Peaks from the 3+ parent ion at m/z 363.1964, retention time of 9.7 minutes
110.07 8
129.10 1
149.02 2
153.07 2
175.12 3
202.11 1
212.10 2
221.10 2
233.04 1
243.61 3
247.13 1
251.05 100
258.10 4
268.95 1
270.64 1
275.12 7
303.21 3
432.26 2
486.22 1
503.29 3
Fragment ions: 175.12 -> y1, 303.21 -> y2, 432.26 -> y3, 503.29 -> y4, 275.12 -> b2, 486.22 -> b4, 243.61 -> b4++, 247.13 -> a2, 110.07 -> immonium H
Proposed peptide: HHPNVAEKR
ID confidence: 99%
Mass error: -0.8 ppm; Termini: one end was not made by the enzyme; Order not shown by the fragments: P3-N4

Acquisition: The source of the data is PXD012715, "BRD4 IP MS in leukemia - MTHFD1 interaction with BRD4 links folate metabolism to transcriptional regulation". The sample was prepared from Homo sapiens. Sample details: material: nuclear extract of leukemia cells; treatment: anti-BRD4 pull-down; extract: BRD4 immunopurification, on-bead digest. Protease for the digest: trypsin. The spectra come from Q Exactive, and fragmentation was by HCD.